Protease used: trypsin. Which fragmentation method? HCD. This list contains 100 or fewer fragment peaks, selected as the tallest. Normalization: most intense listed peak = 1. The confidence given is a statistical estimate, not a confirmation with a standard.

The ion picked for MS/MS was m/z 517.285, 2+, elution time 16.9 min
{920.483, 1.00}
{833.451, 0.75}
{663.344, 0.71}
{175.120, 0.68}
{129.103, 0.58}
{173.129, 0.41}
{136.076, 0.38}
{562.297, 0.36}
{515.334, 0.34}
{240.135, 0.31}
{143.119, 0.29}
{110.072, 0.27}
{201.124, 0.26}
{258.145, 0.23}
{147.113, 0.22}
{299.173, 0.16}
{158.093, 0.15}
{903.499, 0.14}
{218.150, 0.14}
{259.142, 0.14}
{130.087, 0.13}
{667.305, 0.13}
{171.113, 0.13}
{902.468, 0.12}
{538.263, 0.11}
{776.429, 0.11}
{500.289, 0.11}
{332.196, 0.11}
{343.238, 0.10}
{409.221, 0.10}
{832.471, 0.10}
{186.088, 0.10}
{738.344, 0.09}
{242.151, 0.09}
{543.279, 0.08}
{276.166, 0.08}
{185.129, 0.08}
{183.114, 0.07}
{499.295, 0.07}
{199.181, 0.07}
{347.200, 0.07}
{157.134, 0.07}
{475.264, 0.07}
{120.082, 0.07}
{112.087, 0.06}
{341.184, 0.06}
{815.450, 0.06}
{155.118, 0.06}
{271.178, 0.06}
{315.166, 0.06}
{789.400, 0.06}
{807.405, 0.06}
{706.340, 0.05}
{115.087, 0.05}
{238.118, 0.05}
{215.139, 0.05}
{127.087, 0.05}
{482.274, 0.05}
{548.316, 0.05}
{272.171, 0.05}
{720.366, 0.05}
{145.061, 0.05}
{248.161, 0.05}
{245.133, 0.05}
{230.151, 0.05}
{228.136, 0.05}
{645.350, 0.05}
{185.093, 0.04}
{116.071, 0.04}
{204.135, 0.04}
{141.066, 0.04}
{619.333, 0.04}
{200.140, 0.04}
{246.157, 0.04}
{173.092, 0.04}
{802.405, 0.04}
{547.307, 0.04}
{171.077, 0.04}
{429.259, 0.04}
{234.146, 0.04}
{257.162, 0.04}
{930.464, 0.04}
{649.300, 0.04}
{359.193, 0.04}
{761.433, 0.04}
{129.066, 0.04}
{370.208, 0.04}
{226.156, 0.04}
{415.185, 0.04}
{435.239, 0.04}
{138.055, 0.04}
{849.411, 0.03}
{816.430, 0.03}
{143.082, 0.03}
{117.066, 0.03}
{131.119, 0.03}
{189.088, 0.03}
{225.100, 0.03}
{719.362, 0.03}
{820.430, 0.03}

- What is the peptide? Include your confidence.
  ISGLTSQATR 0.99

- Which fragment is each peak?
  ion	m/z
imm. R-NH3	112.087
SG-CO internal	117.066
GL-CO internal	143.119
SG internal	145.061
y1-NH3	158.093
TS-H2O internal	171.077
GL internal	171.113
AT internal	173.092
a2	173.129
y1	175.120
b2-H2O	183.114
TS internal	189.088
b2	201.124
LT internal	215.139
a3	230.151
b3-H2O	240.135
b3	258.145
y2-NH3	259.142
y2	276.166
SGLT internal	359.193
y4	475.264
y5	562.297
y6	663.344
y7	776.429
y8-NH3	816.430
y8	833.451
y9-H2O	902.468
y9	920.483

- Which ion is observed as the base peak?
  m/z 920.483 is assigned as y9, that is, the last 9 residues (SGLTSQATR), charge 1+.

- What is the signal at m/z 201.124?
  m/z 201.124 is labelled b2, which refers to the first 2 residues (IS), charge 1+.

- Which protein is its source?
  Uncharacterized protein (CFC21_032383, A0A9R1JIY4), residues 599 to 608 (shared; other genes: 16).